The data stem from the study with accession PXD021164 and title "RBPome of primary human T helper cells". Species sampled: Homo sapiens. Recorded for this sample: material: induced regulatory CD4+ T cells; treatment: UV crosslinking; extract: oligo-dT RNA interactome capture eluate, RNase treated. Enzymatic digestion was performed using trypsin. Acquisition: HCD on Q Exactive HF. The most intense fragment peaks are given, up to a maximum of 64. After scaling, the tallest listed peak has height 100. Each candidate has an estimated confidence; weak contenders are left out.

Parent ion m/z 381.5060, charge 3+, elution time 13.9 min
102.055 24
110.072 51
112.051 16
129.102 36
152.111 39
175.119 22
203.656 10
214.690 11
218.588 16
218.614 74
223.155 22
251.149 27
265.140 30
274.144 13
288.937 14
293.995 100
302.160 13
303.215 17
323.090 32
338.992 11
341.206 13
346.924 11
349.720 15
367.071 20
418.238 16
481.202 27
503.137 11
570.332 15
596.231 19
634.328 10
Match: HLDDDEDRK
Reliability: probable, 95%
Close rivals: n/a
Molecular formula: C45H71N15O20
Calculated monoisotopic mass: 1141.5000 Da
Precursor mass error: -3.3 ppm
Cleavages seen: 5 of 8
Protein match: Protein CASC3 (CASC3, O15234)
Annotated peaks:
102.055 24 immonium E
110.072 51 immonium H
112.051 16 ?
129.102 36 y1-H2O
152.111 39 y2++
175.119 22 ?
203.656 10 ?
214.690 11 ?
218.588 16 ?
218.614 74 ?
223.155 22 a2
251.149 27 b2
265.140 30 y4-H2O++
274.144 13 y4++
288.937 14 ?
293.995 100 ?
302.160 13 ?
303.215 17 y2
323.090 32 ?
338.992 11 ?
341.206 13 ?
346.924 11 ?
349.720 15 ?
367.071 20 ?
418.238 16 y3
481.202 27 b4
503.137 11 ?
570.332 15 ?
596.231 19 b5
634.328 10 ?